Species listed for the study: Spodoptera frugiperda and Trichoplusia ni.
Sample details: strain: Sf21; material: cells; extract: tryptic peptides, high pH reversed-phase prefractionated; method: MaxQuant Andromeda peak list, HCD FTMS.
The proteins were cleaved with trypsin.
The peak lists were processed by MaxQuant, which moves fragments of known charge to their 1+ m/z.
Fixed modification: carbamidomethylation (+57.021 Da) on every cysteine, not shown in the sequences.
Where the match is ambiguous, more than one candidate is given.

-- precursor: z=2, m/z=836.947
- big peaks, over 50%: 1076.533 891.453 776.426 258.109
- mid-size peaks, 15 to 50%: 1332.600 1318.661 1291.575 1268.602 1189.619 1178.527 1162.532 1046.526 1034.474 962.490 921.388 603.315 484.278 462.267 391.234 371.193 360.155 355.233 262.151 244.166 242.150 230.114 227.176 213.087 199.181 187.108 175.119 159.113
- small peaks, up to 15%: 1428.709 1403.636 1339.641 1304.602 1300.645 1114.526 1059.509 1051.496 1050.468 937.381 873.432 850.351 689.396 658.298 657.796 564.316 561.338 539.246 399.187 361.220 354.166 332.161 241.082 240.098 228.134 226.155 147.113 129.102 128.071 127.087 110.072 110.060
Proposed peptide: LLQEINAN(deam)SQVTVSR, 99%
PTMs: deamidation on N8; Formula: C70H121N21O26; Explained intensity: 59%; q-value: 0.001; Neutral mass: 1671.879 Da
Matched peaks: 159.11 = VS-CO internal | 175.12 = y1+ | 187.11 = VS internal | 199.18 = a2+ | 227.18 = b2+ | 228.13 = IN internal | 230.11 = QE-CO internal | 240.10 = QE-H2O internal | 242.15 = LQ internal | 258.11 = QE internal | 262.15 = y2+ | 355.23 = b3+ | 361.22 = y3+ | 371.19 = LQE internal | 462.27 = y4+ | 484.28 = b4+ | 561.34 = y5+ | 689.40 = y6+ | 776.43 = y7+ | 891.45 = y8+ | 962.49 = y9+ | 1059.51 = y10-NH3+ | 1076.53 = y10+ | 1189.62 = y11+ | 1300.65 = y12-H2O+ | 1318.66 = y12+ | 1428.71 = y13-H2O+